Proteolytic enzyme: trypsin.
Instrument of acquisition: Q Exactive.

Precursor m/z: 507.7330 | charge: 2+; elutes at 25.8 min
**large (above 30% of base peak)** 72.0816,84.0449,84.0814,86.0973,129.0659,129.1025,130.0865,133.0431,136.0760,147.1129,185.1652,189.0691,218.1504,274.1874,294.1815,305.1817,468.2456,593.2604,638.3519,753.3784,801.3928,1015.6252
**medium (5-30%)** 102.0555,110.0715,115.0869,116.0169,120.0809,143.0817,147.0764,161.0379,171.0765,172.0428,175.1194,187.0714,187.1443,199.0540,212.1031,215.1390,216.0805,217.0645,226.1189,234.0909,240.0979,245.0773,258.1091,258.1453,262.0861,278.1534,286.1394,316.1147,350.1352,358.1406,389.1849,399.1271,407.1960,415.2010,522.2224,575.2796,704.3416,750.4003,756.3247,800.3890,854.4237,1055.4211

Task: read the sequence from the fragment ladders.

For precursor m/z 507.7330 and charge 2+: neutral mass 1013.451 Da.

The y ions, taken from the C-terminus, build up from water plus a proton (19.018):
y1 147.1129: +128.0951 = K
y2 218.1504: +71.0375 = A
y3 305.1817: +87.0313 = S
y4 468.2456: +163.0639 = Y
y6 638.3519: +170.1063 = a gap, perhaps A + V, or G + L/I
y7 753.3784: +115.0265 = D
y8 854.4237: +101.0453 = T
What is left from the last y ion to MH+: 160.04 = C(+57.02)

Result: C[Carbamidomethyl]TD<gap 170.1063>YSAK, incomplete where a mass is shown.

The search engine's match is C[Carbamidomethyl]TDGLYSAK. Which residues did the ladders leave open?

GL weighs 170.106, for the gap of 170.1063.
The peptide's calculated mass is 1013.449 Da.

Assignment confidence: 99%
Interpreted peaks: 147.1129 [y1 +K]; 218.1504 [y2 +A]; 305.1817 [y3 +S]; 468.2456 [y4 +Y]; 638.3519 [y6 +GL]; 753.3784 [y7 +D]; 854.4237 [y8 +T]; 262.0861 [b2 +C[Carbamidomethyl]T]; 129.1025 [y1-H2O]; 130.0865 [y1-NH3]; 133.0431 [a1]; 234.0909 [a2]; 286.1394 [int. DGL]; 84.0814 [immonium K-NH3]; 86.0973 [immonium L/I]; 136.0760 [immonium Y]